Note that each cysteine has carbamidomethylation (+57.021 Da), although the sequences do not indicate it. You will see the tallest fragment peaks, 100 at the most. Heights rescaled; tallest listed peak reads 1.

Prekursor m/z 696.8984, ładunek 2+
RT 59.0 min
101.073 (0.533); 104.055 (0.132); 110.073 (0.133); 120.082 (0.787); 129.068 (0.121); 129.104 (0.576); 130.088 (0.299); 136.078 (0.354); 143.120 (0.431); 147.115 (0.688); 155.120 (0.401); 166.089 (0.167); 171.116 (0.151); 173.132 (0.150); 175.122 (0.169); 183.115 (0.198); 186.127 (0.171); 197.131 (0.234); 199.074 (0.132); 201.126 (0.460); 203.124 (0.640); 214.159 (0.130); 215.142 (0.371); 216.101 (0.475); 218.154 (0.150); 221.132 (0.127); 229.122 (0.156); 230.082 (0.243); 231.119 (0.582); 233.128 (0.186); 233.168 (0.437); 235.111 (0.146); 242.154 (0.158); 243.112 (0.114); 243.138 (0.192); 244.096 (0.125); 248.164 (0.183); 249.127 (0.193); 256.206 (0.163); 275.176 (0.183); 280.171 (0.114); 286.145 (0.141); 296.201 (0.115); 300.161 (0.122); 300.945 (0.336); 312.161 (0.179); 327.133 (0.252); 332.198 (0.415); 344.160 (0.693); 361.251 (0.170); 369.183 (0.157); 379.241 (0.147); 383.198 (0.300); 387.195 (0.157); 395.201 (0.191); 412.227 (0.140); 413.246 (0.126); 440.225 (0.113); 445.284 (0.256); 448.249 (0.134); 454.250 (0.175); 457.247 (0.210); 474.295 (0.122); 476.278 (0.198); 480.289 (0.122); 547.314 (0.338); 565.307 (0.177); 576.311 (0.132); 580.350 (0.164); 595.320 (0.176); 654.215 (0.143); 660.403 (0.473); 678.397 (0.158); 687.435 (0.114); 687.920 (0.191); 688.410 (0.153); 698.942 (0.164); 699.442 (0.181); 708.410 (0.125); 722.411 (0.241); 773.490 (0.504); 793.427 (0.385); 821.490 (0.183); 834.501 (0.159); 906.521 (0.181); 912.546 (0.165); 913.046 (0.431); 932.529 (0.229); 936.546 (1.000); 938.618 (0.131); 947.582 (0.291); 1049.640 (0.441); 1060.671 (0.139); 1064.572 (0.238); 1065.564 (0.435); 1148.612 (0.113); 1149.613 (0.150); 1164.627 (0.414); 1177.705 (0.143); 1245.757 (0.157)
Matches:
1. TNQLYLLADLTK, probability 0.99
Modifications: none
Formula: C63H105N15O20
Intensity explained: 33%
Bonds covered: 10 of 11
Taxon: Carnobacterium maltaromaticum
Precursor neutral mass: 1391.782 Da
Marked peaks: {"147.115": "y1", "248.164": "y2", "361.251": "y3", "476.278": "y4", "547.314": "y5", "660.403": "y6", "773.490": "y7", "936.546": "y8", "1049.640": "y9", "1177.705": "y10", "216.101": "b2", "344.160": "b3", "457.247": "b4", "129.104": "y1-H2O", "130.088": "y1-NH3", "580.350": "y10-H2O++", "199.074": "b2-NH3", "327.133": "b3-NH3", "440.225": "b4-NH3", "300.161": "int(LAD)", "413.246": "int(LLAD)", "101.073": "imm(Q)", "136.078": "imm(Y)"}
Likely interfering peptide: VMVEDVLEAYVK/2 at m/z 697.88, with b2 231.119, y4 480.289, y7 821.490, y9 1065.564, y10 1164.627

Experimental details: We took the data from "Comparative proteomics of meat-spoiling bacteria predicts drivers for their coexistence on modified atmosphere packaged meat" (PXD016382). Experimental condition: material: bacterial cells; medium: meat simulation medium; time: exponential growth phase. The digesting enzyme was trypsin. How were the spectra acquired? On Q Exactive HF-X, using HCD.